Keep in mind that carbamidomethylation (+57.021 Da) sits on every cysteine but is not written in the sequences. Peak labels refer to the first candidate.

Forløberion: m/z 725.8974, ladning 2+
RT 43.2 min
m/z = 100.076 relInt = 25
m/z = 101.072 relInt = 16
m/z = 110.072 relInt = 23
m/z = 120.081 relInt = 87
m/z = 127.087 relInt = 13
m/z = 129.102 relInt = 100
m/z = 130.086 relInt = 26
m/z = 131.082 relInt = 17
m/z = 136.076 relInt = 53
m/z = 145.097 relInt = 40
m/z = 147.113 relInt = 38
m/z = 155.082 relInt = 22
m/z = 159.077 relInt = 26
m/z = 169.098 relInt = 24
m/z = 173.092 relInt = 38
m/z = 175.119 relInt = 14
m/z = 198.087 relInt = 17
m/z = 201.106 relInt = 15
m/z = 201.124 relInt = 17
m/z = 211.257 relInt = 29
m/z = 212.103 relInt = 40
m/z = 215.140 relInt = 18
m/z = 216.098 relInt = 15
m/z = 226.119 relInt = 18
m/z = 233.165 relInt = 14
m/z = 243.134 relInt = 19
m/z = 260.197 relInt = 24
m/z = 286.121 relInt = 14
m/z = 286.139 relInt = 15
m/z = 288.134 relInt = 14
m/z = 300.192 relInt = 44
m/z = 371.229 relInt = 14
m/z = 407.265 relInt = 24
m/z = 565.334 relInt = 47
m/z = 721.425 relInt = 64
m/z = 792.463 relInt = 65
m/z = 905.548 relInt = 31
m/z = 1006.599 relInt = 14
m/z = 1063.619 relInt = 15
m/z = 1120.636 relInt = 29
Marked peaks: 147.113 -> y1 +K | 260.197 -> y2 +L | 407.265 -> y3 +F | 565.334 -> y5 +GT | 721.425 -> y7 +GV | 792.463 -> y8 +A | 905.548 -> y9 +L | 1006.599 -> y10 +T | 1063.619 -> y11 +G | 1120.636 -> y12 +G | 173.092 -> b2 +AT | 129.102 -> y1-H2O | 130.086 -> y1-NH3 | 155.082 -> b2-H2O | 212.103 -> b3-H2O | 145.097 -> a2 | 131.082 -> TG-CO internal | 159.077 -> TG internal | 198.087 -> GTG-H2O internal | 215.140 -> TL internal | 216.098 -> GTG internal | 120.081 -> immonium F
Matches:
1. ATGTGGTLAGVGTFLK [secure, 99%]
Mods: none
Monoisotopic mass: 1449.7827 Da
Error: -1.7 ppm
Share of listed intensity explained: 68%
Cleavages seen: 11 of 15
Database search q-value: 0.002
Measured neutral mass: 1449.780 Da
Cleavage: one end was not made by the enzyme
Order not fixed by the main ion series: A1-T2, G3-T4, G10-V11, G12-T13

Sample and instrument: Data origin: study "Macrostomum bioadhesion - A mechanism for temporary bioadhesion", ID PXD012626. Taxon: Macrostomum lignano. The sample: strain: DV1. Digestion protease: trypsin. MS/MS on Q Exactive, fragmentation by HCD.